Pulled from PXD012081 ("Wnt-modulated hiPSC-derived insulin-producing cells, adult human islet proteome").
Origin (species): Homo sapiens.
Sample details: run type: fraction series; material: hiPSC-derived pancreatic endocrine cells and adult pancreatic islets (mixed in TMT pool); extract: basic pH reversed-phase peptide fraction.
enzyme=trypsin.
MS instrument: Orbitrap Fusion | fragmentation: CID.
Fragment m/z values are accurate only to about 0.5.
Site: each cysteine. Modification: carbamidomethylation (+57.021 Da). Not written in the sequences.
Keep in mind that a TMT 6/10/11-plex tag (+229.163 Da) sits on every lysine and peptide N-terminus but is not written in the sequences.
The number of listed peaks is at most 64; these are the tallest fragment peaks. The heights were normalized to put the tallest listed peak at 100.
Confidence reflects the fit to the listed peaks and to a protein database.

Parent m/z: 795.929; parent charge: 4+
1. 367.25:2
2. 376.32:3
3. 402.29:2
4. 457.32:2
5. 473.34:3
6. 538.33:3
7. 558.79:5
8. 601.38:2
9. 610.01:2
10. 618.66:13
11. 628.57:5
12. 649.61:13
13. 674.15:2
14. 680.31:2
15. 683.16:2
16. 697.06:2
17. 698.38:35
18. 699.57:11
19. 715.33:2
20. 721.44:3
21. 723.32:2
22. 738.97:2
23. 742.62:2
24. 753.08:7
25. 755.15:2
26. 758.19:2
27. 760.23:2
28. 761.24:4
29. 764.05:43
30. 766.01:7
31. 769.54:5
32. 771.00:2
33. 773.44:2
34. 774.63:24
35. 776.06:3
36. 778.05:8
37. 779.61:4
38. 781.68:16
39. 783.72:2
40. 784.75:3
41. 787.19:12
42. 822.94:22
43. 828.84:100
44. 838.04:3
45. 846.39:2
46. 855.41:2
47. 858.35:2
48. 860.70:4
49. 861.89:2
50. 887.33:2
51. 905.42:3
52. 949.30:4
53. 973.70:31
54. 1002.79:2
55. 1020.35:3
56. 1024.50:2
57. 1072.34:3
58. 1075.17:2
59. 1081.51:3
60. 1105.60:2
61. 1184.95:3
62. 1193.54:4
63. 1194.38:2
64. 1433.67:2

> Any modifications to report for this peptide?
No modifications to list.

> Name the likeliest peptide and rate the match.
{"NAPSVPPQNTPQEAQQVDMWKK": "strong"}

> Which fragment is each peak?
m/z 376.32: y1
m/z 618.66: b10^2
m/z 649.61: y12^3
m/z 680.31: b5-18
m/z 697.06: y7^2
m/z 698.38: b5
m/z 699.57: b5 isotope
m/z 764.05: y15^3
m/z 828.84: y17^3
m/z 973.70: y12^2
m/z 1193.54: y16^2

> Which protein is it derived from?
Cleavage stimulation factor subunit 3 (CSTF3, Q12996), residues 233 to 254.

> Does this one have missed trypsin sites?
Yes, 1: after K21.

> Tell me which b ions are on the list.
b5 and b10.